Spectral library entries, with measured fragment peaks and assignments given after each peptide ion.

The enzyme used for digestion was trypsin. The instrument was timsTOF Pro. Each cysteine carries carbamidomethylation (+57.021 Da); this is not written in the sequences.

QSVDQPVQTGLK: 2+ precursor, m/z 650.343
m/z 270.14 intensité 5
m/z 321.14 intensité 7
m/z 343.16 intensité 9
m/z 363.42 intensité 6
m/z 367.16 intensité 8
m/z 395.16 intensité 7
m/z 418.27 intensité 14 y4
m/z 435.76 intensité 9 y8^2
m/z 463.71 intensité 5
m/z 475.76 intensité 11
m/z 528.31 intensité 5 y5-H2O
m/z 531.64 intensité 7
m/z 536.25 intensité 8
m/z 540.23 intensité 8 b5-H2O
m/z 541.23 intensité 15 b5-NH3
m/z 546.33 intensité 14 y5
m/z 548.32 intensité 7
m/z 551.23 intensité 6
m/z 563.61 intensité 13
m/z 576.80 intensité 6
m/z 583.35 intensité 6
m/z 591.74 intensité 6
m/z 593.27 intensité 11
m/z 596.33 intensité 14
m/z 600.30 intensité 9
m/z 604.20 intensité 9
m/z 614.35 intensité 7
m/z 617.34 intensité 6
m/z 637.29 intensité 6 b6-H2O
m/z 645.39 intensité 20 y6
m/z 648.33 intensité 10
m/z 724.42 intensité 11 y7-H2O
m/z 736.36 intensité 9 b7-H2O
m/z 742.44 intensité 100 y7
m/z 742.60 intensité 14
m/z 744.86 intensité 7
m/z 763.40 intensité 10
m/z 780.35 intensité 7
m/z 825.32 intensité 15
m/z 854.48 intensité 17
m/z 857.43 intensité 8
m/z 866.40 intensité 8
m/z 870.49 intensité 36 y8
m/z 875.44 intensité 20
m/z 875.58 intensité 5
m/z 941.32 intensité 6
m/z 944.42 intensité 5
m/z 952.36 intensité 7
m/z 977.41 intensité 6
m/z 978.47 intensité 6
m/z 983.47 intensité 7 b9
m/z 985.53 intensité 84 y9
m/z 990.49 intensité 43
m/z 1076.50 intensité 12
m/z 1084.59 intensité 19 y10
m/z 1107.54 intensité 6
m/z 1115.38 intensité 8
m/z 1117.52 intensité 13
m/z 1137.59 intensité 9
m/z 1153.62 intensité 7 y11-H2O
m/z 1154.55 intensité 5
m/z 1171.61 intensité 30 y11
m/z 1281.67 intensité 76
m/z 1301.36 intensité 10
Probability: 99%

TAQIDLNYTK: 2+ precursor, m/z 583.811
m/z 248.16 intensité 6 y2
m/z 301.17 intensité 16
m/z 377.19 intensité 8 y6^2
m/z 428.73 intensité 7
m/z 430.85 intensité 6
m/z 479.25 intensité 6
m/z 479.71 intensité 9
m/z 488.76 intensité 25 y8-H2O^2
m/z 490.27 intensité 10
m/z 499.22 intensité 7
m/z 502.65 intensité 5
m/z 506.70 intensité 18
m/z 509.65 intensité 6
m/z 518.22 intensité 10
m/z 524.70 intensité 9
m/z 525.27 intensité 26 y4
m/z 539.28 intensité 5
m/z 556.27 intensité 6
m/z 566.30 intensité 10
m/z 567.28 intensité 21
m/z 574.79 intensité 8 precursor-H2O^2
m/z 589.25 intensité 9
m/z 592.26 intensité 8
m/z 593.32 intensité 6
m/z 633.32 intensité 6
m/z 638.35 intensité 38 y5
m/z 646.30 intensité 18
m/z 664.39 intensité 8
m/z 686.36 intensité 5
m/z 711.36 intensité 7
m/z 718.34 intensité 11
m/z 747.37 intensité 6
m/z 753.38 intensité 93 y6
m/z 759.38 intensité 17
m/z 780.41 intensité 9
m/z 785.38 intensité 6
m/z 811.41 intensité 9
m/z 814.33 intensité 11
m/z 821.44 intensité 41
m/z 823.41 intensité 6
m/z 832.41 intensité 7
m/z 838.42 intensité 7
m/z 849.43 intensité 7 y7-NH3
m/z 856.44 intensité 25
m/z 866.45 intensité 100 y7
m/z 868.42 intensité 7
m/z 878.48 intensité 5
m/z 884.50 intensité 9
m/z 890.46 intensité 7
m/z 898.45 intensité 6
m/z 919.43 intensité 10
m/z 957.48 intensité 38
m/z 965.45 intensité 8
m/z 977.49 intensité 23 y8-NH3
m/z 994.52 intensité 55 y8
m/z 1002.51 intensité 5 b9-H2O
m/z 1037.51 intensité 8
m/z 1045.59 intensité 6
m/z 1051.53 intensité 7
m/z 1065.56 intensité 17 y9
m/z 1071.59 intensité 6
m/z 1147.56 intensité 8
m/z 1507.73 intensité 12
m/z 1584.80 intensité 15
Probability: 90%

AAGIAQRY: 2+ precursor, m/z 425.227
m/z 262.14 intensité 7
m/z 303.16 intensité 17
m/z 321.16 intensité 10 y2-NH3
m/z 325.68 intensité 13
m/z 325.83 intensité 4
m/z 339.18 intensité 7
m/z 342.18 intensité 6
m/z 356.20 intensité 8 AQR internal
m/z 357.19 intensité 3
m/z 364.14 intensité 9
m/z 367.20 intensité 4
m/z 370.21 intensité 3 GIAQ internal
m/z 377.19 intensité 5
m/z 384.27 intensité 5
m/z 391.21 intensité 4
m/z 407.20 intensité 8
m/z 431.20 intensité 10
m/z 449.21 intensité 4 y3-NH3
m/z 461.22 intensité 10
m/z 466.24 intensité 16 y3
m/z 470.52 intensité 4
m/z 485.29 intensité 7
m/z 487.55 intensité 1
m/z 508.19 intensité 2
m/z 526.30 intensité 4
m/z 529.23 intensité 13
m/z 530.35 intensité 12
m/z 532.28 intensité 8
m/z 534.23 intensité 9
m/z 535.31 intensité 7
m/z 537.28 intensité 64 y4
m/z 539.28 intensité 6
m/z 539.58 intensité 1
m/z 540.98 intensité 4
m/z 541.69 intensité 3
m/z 544.32 intensité 15
m/z 546.30 intensité 15
m/z 564.28 intensité 11
m/z 572.31 intensité 3
m/z 583.33 intensité 2
m/z 587.35 intensité 4
m/z 589.34 intensité 7
m/z 590.30 intensité 8
m/z 592.32 intensité 8
m/z 597.31 intensité 19
m/z 606.27 intensité 11
m/z 612.28 intensité 4
m/z 616.34 intensité 2
m/z 641.38 intensité 6
m/z 650.36 intensité 10 y5
m/z 651.33 intensité 20
m/z 671.36 intensité 12
m/z 685.38 intensité 8
m/z 694.32 intensité 7
m/z 700.32 intensité 9
m/z 707.38 intensité 100 y6
m/z 726.34 intensité 7
m/z 758.38 intensité 8
m/z 778.42 intensité 18 y7
m/z 782.94 intensité 2
m/z 855.34 intensité 13
m/z 1053.63 intensité 10
Probability: 99%

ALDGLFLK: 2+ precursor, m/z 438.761
m/z 233.17 intensité 4
m/z 244.13 intensité 2
m/z 259.18 intensité 3
m/z 277.81 intensité 2
m/z 279.18 intensité 3
m/z 286.15 intensité 9
m/z 286.96 intensité 1
m/z 296.11 intensité 3
m/z 329.18 intensité 3
m/z 332.19 intensité 2
m/z 367.80 intensité 2
m/z 374.24 intensité 3 LFL internal
m/z 379.16 intensité 2
m/z 385.81 intensité 8
m/z 405.21 intensité 2
m/z 407.26 intensité 21 y3
m/z 415.18 intensité 3
m/z 433.21 intensité 16 DGLF internal
m/z 444.24 intensité 2
m/z 453.23 intensité 5
m/z 470.26 intensité 3 b5
m/z 494.72 intensité 3
m/z 501.26 intensité 2
m/z 520.35 intensité 4 y4
m/z 528.28 intensité 2
m/z 546.29 intensité 4
m/z 561.32 intensité 2
m/z 577.37 intensité 15 y5
m/z 579.37 intensité 1
m/z 615.32 intensité 2
m/z 674.38 intensité 2 y6-H2O
m/z 692.39 intensité 100 y6
m/z 694.51 intensité 2
m/z 732.94 intensité 4
m/z 746.25 intensité 4
m/z 752.37 intensité 3
m/z 787.48 intensité 2
m/z 789.25 intensité 1
m/z 805.47 intensité 17 y7
m/z 811.41 intensité 5
m/z 861.51 intensité 2
m/z 1093.57 intensité 8
Probability: 99%